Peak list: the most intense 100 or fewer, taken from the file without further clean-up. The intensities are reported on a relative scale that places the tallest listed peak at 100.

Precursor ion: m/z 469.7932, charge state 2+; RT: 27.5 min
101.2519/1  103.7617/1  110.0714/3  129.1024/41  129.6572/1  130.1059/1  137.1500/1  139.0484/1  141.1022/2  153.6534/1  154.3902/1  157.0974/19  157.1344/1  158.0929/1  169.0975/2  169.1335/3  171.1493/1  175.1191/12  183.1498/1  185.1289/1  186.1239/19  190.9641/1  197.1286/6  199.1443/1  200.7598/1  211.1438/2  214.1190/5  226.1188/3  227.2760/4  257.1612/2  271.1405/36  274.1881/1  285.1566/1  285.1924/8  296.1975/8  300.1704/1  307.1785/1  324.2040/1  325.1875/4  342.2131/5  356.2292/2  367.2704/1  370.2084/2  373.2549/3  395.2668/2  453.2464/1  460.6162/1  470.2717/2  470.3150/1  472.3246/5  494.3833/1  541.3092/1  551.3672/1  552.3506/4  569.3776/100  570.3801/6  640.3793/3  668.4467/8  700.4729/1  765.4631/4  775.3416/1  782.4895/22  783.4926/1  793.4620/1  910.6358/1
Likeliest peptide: GVNVPVVVR (prob. 99%)
Elemental formula: C42H75N13O11
Calculated mass: 937.5709 Da
Specificity: one end was not made by the enzyme
Stretches of unproven order: G1-V2
Marked peaks: 129.1024 = a2; 130.1059 = a2 isotope; 157.0974 = b2; 158.0929 = y1-NH3; 169.1335 = internal VP-CO; 171.1493 = internal VV-CO; 175.1191 = y1; 186.1239 = internal VN-CO; 197.1286 = internal VP; 199.1443 = internal VV; 214.1190 = internal VN; 257.1612 = y2-NH3; 271.1405 = b3; 274.1881 = y2; 285.1924 = y5++; 296.1975 = internal VPV; 342.2131 = a4; 356.2292 = y3-NH3; 370.2084 = b4; 373.2549 = y3; 395.2668 = internal VPVV; 472.3246 = y4; 552.3506 = y5-NH3; 569.3776 = y5; 570.3801 = y5 isotope; 668.4467 = y6; 765.4631 = y7-NH3; 782.4895 = y7; 783.4926 = y7 isotope

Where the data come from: The proteins had been digested by trypsin. Fragment ions were generated by HCD.